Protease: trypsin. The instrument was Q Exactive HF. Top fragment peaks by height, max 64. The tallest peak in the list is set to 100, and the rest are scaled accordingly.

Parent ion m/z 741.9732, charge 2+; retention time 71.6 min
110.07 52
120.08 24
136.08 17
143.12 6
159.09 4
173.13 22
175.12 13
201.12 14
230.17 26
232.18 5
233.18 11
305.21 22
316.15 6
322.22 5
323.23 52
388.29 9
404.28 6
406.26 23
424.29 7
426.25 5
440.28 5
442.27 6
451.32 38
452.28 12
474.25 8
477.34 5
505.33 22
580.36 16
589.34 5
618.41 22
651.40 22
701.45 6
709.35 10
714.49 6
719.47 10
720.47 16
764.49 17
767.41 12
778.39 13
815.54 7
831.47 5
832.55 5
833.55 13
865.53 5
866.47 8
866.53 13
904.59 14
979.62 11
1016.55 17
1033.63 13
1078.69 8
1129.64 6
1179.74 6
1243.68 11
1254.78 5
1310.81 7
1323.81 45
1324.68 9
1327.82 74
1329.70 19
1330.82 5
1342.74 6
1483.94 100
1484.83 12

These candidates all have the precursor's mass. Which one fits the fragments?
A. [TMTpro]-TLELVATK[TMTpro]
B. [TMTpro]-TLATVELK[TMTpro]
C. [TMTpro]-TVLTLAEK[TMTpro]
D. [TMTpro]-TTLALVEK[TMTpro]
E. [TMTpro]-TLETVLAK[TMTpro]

The peptide is [TMTpro]-TVLTLAEK[TMTpro] (C).

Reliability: almost certain, 99%
Peak assignments:
305.21 → cleaved tag
406.26 → b1
451.32 → y1
477.34 → a2
505.33 → b2
580.36 → y2
618.41 → b3
651.40 → y3
701.45 → b4-H2O
719.47 → b4
764.49 → y4
832.55 → b5
865.53 → y5